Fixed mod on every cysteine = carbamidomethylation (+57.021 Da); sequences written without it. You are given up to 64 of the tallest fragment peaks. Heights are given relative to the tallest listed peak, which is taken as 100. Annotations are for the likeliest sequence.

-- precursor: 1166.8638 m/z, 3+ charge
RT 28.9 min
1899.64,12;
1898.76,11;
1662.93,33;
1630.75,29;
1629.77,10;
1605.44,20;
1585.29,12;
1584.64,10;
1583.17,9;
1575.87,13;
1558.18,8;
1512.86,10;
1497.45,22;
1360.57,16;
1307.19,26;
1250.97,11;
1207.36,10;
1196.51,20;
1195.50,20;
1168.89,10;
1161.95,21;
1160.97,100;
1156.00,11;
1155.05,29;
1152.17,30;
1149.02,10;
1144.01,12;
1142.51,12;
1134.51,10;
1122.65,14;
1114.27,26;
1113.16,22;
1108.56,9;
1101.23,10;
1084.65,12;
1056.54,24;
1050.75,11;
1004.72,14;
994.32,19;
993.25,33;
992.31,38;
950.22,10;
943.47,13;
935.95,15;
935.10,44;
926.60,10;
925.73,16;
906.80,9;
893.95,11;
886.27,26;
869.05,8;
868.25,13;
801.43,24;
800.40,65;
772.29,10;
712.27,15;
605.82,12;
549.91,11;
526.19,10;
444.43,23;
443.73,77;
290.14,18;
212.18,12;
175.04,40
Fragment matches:
ion	m/z
y(1) +R	175.04
y(2) +D	290.14
y(7)	886.27
y(7) 2+	443.73
y(9) 2+ +PD	549.91
y(14) 2+	800.40
y(16) 2+ +PD	906.80
y(17) 2+ +G	935.10
y(18) 2+ +D	992.31
y(20) 2+ +YR	1152.17
y(25) 3+	943.47
y(28) 2+ +PEL	1584.64
y(28) 3+	1056.54
b(12)	1195.50
b(15) +YRD	1629.77
b(18) +GPD	1898.76
b(18) 2+	950.22
y(22)-H2O 2+	1250.97
b(3)-H2O	212.18
b(18) 13C	1899.64
Leading candidate: GTATPELHTATDYRDGPDGNSNEPDTRPLEDR via the M+1 peak
Match probability: 80%

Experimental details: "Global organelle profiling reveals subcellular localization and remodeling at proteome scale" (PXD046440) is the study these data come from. Species in the dataset: Homo sapiens and Human coronavirus OC43. Experimental condition: strain: HEK293; material: cells. The protease used was trypsin. The mass spectrometer used was Orbitrap Fusion Lumos, with HCD as the fragmentation method. Fragment m/z values are accurate only to about 0.5.